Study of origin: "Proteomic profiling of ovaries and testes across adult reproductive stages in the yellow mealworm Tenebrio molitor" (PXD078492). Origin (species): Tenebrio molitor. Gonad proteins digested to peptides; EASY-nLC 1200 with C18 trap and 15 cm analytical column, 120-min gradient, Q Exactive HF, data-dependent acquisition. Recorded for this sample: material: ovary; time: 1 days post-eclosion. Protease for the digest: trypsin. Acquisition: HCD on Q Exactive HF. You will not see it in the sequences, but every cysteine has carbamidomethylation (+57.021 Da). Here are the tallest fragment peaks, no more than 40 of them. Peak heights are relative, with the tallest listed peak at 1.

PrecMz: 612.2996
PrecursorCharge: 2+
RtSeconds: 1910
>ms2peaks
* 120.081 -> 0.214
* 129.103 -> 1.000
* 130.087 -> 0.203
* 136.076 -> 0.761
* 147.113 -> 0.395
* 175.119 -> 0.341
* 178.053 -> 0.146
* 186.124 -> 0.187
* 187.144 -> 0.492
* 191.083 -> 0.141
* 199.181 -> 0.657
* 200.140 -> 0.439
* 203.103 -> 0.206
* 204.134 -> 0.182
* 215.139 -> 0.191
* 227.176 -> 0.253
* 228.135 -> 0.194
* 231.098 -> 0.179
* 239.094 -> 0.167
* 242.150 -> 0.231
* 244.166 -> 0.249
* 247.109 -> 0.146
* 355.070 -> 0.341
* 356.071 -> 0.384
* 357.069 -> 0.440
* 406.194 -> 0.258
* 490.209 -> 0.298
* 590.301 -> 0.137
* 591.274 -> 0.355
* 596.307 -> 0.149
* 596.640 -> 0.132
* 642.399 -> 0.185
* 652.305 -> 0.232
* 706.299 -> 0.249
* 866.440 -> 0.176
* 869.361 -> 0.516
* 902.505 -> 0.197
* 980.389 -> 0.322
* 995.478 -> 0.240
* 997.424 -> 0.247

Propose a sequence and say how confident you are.
- LLQYDGQSGDK (99%)

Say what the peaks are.
129.103 = y1-H2O; 130.087 = y1-NH3; 136.076 = immonium Y; 147.113 = y1; 199.181 = a2; 227.176 = b2; 406.194 = y4; 490.209 = y9-H2O^2; 591.274 = y6; 706.299 = y7; 869.361 = y8; 980.389 = y9-NH3; 997.424 = y9

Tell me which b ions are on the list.
b2.

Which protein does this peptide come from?
Voltage-dependent anion-selective channel (GEV33_012899, A0A8J6H801), residues 34 to 44.